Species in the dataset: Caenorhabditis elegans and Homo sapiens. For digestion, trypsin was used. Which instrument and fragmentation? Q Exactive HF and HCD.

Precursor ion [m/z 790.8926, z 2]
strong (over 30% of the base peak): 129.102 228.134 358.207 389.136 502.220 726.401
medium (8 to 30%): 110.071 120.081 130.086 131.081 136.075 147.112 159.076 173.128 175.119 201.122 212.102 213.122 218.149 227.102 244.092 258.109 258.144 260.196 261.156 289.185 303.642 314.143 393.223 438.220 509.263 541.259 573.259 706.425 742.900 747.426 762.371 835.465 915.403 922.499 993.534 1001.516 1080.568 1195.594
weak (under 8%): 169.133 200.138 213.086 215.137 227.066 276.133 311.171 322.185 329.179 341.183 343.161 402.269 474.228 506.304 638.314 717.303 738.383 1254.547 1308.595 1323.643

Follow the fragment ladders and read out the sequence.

The precursor sits at m/z 790.8926 with charge 2+, so the neutral mass is 1579.771 Da.

The y ions, taken from the C-terminus, build up from water plus a proton (19.018):
y1 175.119: +156.101 = R
y2 322.185: +147.066 = F
y3 393.223: +71.038 = A
y4 506.304: +113.081 = L/I
y6 706.425: +200.121 = a mass that would fit L/I + S, or T + V
y7 835.465: +129.040 = E
y8 922.499: +87.034 = S
y9 993.534: +71.035 = A
y10 1080.568: +87.034 = S
y11 1195.594: +115.026 = D
y12 1323.643: +128.049 = Q
The gap from the last y ion to the whole peptide (MH+) is 257.13, which corresponds to a mass that would fit A + W, or E + K, or R + T

We read the b series from the N-terminus, starting from a proton (1.007):
b2 159.076: +158.069 = a mass that would fit A + S, or G + T
b3 258.144: +99.068 = V

So far the sequence reads [158.069 Da]VQDSASE[200.121 Da]LAFR, with masses in place of the unread parts. Each L may be isoleucine.

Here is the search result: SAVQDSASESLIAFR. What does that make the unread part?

SA weighs 158.069, for the gap of 158.069.
SL weighs 200.116, for the gap of 200.121.
The whole peptide comes to 1579.784 Da, against 1579.771 measured.

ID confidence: 90%
Fragment matches:
- imm F, 120.08
- a2, 131.08
- b2, 159.08
- y1, 175.12
- b3, 258.14
- y2, 322.19
- VQD internal, 343.16
- y3, 393.22
- y4, 506.30
- y6, 706.43
- y14-H2O++, 738.38
- y7, 835.47
- y8, 922.50
- y9, 993.53
- y10, 1080.57
- y11, 1195.59
- y12, 1323.64